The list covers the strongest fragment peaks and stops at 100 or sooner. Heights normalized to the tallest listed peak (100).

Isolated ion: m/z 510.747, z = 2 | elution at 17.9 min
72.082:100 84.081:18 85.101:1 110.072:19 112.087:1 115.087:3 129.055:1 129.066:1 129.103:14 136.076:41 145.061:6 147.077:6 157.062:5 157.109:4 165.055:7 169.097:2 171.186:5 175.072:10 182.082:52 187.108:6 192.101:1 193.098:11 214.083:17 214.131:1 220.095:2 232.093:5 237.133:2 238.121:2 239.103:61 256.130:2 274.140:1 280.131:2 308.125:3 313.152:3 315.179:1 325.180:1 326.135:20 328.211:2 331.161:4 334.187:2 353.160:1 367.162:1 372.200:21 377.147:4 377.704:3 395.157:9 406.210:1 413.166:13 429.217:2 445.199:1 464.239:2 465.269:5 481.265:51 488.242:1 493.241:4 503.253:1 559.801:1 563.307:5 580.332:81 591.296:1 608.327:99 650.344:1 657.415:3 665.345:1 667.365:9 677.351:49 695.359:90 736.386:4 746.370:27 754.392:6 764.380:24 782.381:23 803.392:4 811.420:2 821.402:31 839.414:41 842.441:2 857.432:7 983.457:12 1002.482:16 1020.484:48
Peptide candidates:
1. RGTGHVSSGY 99%
Modified residues: none; Chemical formula: C42H65N15O15; Share of listed intensity explained: 77%; Cleavages seen: 7 of 9; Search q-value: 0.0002; Residues the ladder does not order: R1-G2, H5-V6
Identified fragments: 72.082 imm(V), 110.072 imm(H), 112.087 imm(R-NH3), 136.076 imm(Y), 145.061 internal SG, 147.077 internal SS-CO, 157.062 internal SS-H2O, 169.097 internal VS-H2O, 175.072 internal SS, 182.082 y1+, 187.108 internal VS, 214.083 internal SSG-H2O, 214.131 b2+, 232.093 internal SSG, 239.103 y2+, 256.130 internal VSS-H2O, 274.140 internal VSS, 308.125 y3-H2O+, 315.179 b3+, 326.135 y3+, 331.161 internal VSSG, 353.160 internal GTGH, 372.200 b4+, 395.157 y4-H2O+, 413.166 y4+, 580.332 a6+, 591.296 b6-NH3+, 608.327 b6+, 667.365 a7+, 677.351 b7-H2O+, 695.359 b7+, 764.380 b8-H2O+, 811.420 a9+, 821.402 b9-H2O+, 839.414 b9+, 1020.484 prec+

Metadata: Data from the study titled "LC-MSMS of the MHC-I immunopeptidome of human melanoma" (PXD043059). Derived from Homo sapiens. Conditions of this sample: extract: MHC class I immunoprecipitated peptides. Proteolytic digestion was not part of the sample preparation. Instrument of acquisition: orbitrap.